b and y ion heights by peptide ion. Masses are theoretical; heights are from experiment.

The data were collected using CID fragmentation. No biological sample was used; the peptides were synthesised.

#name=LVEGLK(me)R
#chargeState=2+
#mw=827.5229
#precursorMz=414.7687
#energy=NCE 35
m/e,INTENSITY,Annotation
175.119,13,y1
213.160,25,b2
244.171,15,y4^2
308.692,37,y5^2
317.230,6,y2
342.202,4,b3
358.227,40,y6^2
399.224,4,b4
430.314,3,y3
487.335,42,y4
512.308,4,b5
616.378,100,y5
654.419,3,b6
715.446,8,y6
END

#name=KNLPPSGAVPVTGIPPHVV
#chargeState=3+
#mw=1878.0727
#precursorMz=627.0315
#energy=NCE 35
m/e,INTENSITY,Annotation
274.663,7,y5^2
356.229,4,b3
383.216,2,b8^2
410.240,3,y8^2
432.751,9,b9^2
451.266,2,y4
481.277,3,b10^2
508.300,40,y10^2
530.811,6,b11^2
548.319,67,y5
550.335,4,b5
557.835,3,y11^2
581.335,21,b12^2
593.353,7,y12^2
609.846,27,b13^2
637.367,2,b6
661.403,3,y6
666.388,100,b14^2
713.906,1,y15^2
714.914,2,b15^2
718.425,10,y7
762.433,3,y16^2
763.440,2,b16^2
765.425,6,b8
818.975,2,y17^2
819.472,6,y8
831.970,3,b17^2
864.494,21,b9
875.996,5,y18^2
881.504,9,b18^2
1015.594,9,y10
1060.615,2,b11
1331.768,2,b14
END

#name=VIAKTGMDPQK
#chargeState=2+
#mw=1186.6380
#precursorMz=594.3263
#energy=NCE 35
m/e,INTENSITY,Annotation
213.160,4,b2
257.173,1,b5^2
275.171,2,y2
284.197,4,b3
372.224,86,y3
412.292,5,b4
452.731,8,y8^2
457.244,1,b9^2
487.251,5,y4
488.250,30,y9^2
513.340,8,b5
521.273,5,b10^2
544.792,8,y10^2
570.361,3,b6
618.292,2,y5
675.313,15,y6
701.401,4,b7
776.361,38,y7
816.428,100,b8
904.456,19,y8
975.493,18,y9
1041.540,7,b10
END

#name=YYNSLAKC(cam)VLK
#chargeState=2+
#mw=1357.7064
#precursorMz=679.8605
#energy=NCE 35
m/e,INTENSITY,Annotation
260.197,12,y2
327.134,18,b2
359.265,5,y3
416.260,4,y7^2
441.177,9,b3
459.776,7,y8^2
500.731,2,b8^2
516.797,83,y9^2
519.296,37,y4
528.209,10,b4
550.266,4,b9^2
598.329,37,y10^2
606.808,4,b10^2
641.293,9,b5
647.391,42,y5
712.330,7,b6
718.428,100,y6
831.512,38,y7
840.425,5,b7
918.544,51,y8
1000.456,11,b8
1032.587,76,y9
1099.524,38,b9
1195.650,9,y10
1212.608,54,b10
END

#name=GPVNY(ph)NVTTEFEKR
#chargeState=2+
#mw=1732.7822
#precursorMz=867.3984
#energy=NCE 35
m/e,INTENSITY,Annotation
303.214,18,y2
368.193,4,b4
432.257,9,y3
505.269,1,y8^2
562.291,2,y9^2
579.325,34,y4
611.223,13,b5
683.806,8,y10^2
708.367,35,y5
725.265,7,b6
740.827,100,y11^2
780.343,2,b13^2
790.361,45,y12^2
809.415,82,y6
824.334,22,b7
838.888,13,y13^2
910.463,99,y7
925.382,8,b8
1009.531,30,y8
1026.429,4,b9
1123.574,40,y9
1155.472,8,b10
1302.540,3,b11
1366.604,15,y10
1431.583,12,b12
1480.647,20,y11
1559.678,10,b13
1579.715,4,y12
END

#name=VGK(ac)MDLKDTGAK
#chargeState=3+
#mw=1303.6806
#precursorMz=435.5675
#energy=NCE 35
m/e,INTENSITY,Annotation
157.097,3,b2
310.174,3,y6^2
327.203,11,b3
366.716,100,y7^2
376.219,11,y4
407.728,1,b7^2
424.230,3,y8^2
458.243,1,b4
465.242,8,b8^2
489.750,16,y9^2
491.246,8,y5
573.270,42,b5
574.803,51,y10^2
603.313,99,y11^2
619.341,1,y6
686.354,1,b6
END

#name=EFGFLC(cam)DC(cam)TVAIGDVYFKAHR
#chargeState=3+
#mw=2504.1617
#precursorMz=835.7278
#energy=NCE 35
m/e,INTENSITY,Annotation
383.215,1,y3
481.208,2,b4
546.783,7,y9^2
594.292,3,b5
603.325,2,y10^2
638.844,6,y11^2
658.378,1,y5
688.378,3,y12^2
738.902,4,y13^2
754.323,2,b6
818.917,10,y14^2
821.442,6,y6
876.430,34,y15^2
920.510,2,y7
956.446,100,y16^2
1012.988,80,y17^2
1029.380,1,b8
1086.522,6,y18^2
1092.558,2,y9
1115.033,23,y19^2
1166.032,2,b20^2
END

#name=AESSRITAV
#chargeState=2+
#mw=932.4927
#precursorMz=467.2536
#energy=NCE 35
m/e,INTENSITY,Annotation
189.123,28,y2
201.087,36,b2
288.119,5,b3
290.171,13,y3
323.698,1,y6^2
367.214,5,y7^2
373.196,8,b7^2
375.151,7,b4
403.255,9,y4
408.714,74,b8^2
431.735,7,y8^2
531.252,12,b5
559.356,6,y5
644.336,30,b6
646.388,11,y6
733.420,100,y7
745.384,60,b7
816.421,47,b8
END

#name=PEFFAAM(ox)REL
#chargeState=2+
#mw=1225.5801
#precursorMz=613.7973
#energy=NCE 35
m/e,INTENSITY,Annotation
227.103,31,b2
374.171,34,b3
417.246,16,y3
427.215,3,y7^2
483.729,8,b8^2
500.750,10,y8^2
521.239,15,b4
548.250,100,b9^2
564.281,30,y4
565.271,6,y9^2
592.277,15,b5
635.318,54,y5
663.314,11,b6
706.355,63,y6
810.349,6,b7
853.424,54,y7
966.450,4,b8
1000.492,78,y8
1095.493,1,b9
1129.535,9,y9
END

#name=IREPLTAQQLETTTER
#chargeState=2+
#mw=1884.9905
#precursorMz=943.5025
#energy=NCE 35
m/e,INTENSITY,Annotation
270.192,4,b2
304.162,4,y2
399.235,20,b3
405.209,10,y3
455.261,2,b8^2
496.288,4,b4
506.257,8,y4
553.278,2,y9^2
575.833,2,b10^2
588.796,4,y10^2
607.305,73,y5
609.372,12,b5
639.320,4,y11^2
640.354,4,b11^2
690.878,4,b12^2
710.420,8,b6
736.347,27,y6
741.402,4,b13^2
744.389,12,y13^2
781.457,16,b7
791.925,2,b14^2
808.910,2,y14^2
849.431,25,y7
856.447,2,b15^2
886.961,20,y15^2
909.515,20,b8
977.490,20,y8
1037.574,22,b9
1105.548,24,y9
1150.658,27,b10
1176.585,39,y10
1277.633,39,y11
1279.700,100,b11
1380.748,12,b12
1390.717,8,y12
1481.796,10,b13
1487.770,100,y13
1582.844,6,b14
1616.813,39,y14
1711.886,49,b15
END

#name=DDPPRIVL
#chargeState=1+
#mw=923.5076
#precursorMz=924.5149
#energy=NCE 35
m/e,INTENSITY,Annotation
500.355,1,y4
694.461,100,y6
793.420,2,b7
809.488,7,y7
END

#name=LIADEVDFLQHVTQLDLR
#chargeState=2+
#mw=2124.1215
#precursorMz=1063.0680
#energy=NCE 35
m/e,INTENSITY,Annotation
403.230,6,y3
413.239,2,b4
516.314,9,y4
542.282,3,b5
641.350,5,b6
644.373,10,y5
685.383,5,y11^2
742.896,4,y12^2
745.420,78,y6
756.377,11,b7
792.431,12,y13^2
805.415,2,b14^2
844.489,46,y7
856.952,36,y14^2
903.446,16,b8
914.465,15,y15^2
919.470,4,b16^2
949.984,41,y16^2
981.548,100,y8
1006.526,6,y17^2
1016.530,12,b9
1109.606,65,y9
1144.589,10,b10
1222.690,42,y10
1281.647,33,b11
1369.759,61,y11
1380.716,59,b12
1481.763,8,b13
1484.786,48,y12
1583.854,13,y13
1609.822,14,b14
1712.897,2,y14
1722.906,13,b15
1827.924,2,y15
1837.933,68,b16
1898.961,2,y16
1951.017,9,b17
END

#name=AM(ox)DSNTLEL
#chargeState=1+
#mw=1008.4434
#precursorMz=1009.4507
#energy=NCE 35
m/e,INTENSITY,Annotation
334.107,4,b3
421.139,4,b4
535.182,14,b5
589.319,4,y5
636.229,22,b6
676.351,4,y6
749.313,67,b7
791.378,6,y7
878.356,100,b8
938.414,3,y8
END

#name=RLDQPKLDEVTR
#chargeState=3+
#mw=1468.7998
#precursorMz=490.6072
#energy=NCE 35
m/e,INTENSITY,Annotation
175.119,4,y1
257.143,2,b4^2
270.192,4,b2
276.167,6,y2
305.669,2,b5^2
366.698,2,y6^2
369.716,4,b6^2
375.235,20,y3
385.219,65,b3
426.259,50,b7^2
430.745,8,y7^2
479.272,23,y8^2
483.772,16,b8^2
504.278,44,y4
513.278,100,b4
543.301,10,y9^2
548.293,8,b9^2
597.828,6,b10^2
600.815,7,y10^2
610.331,8,b5
619.305,84,y5
648.351,5,b11^2
657.357,8,y11^2
732.389,81,y6
738.426,20,b6
860.484,8,y7
957.536,3,y8
END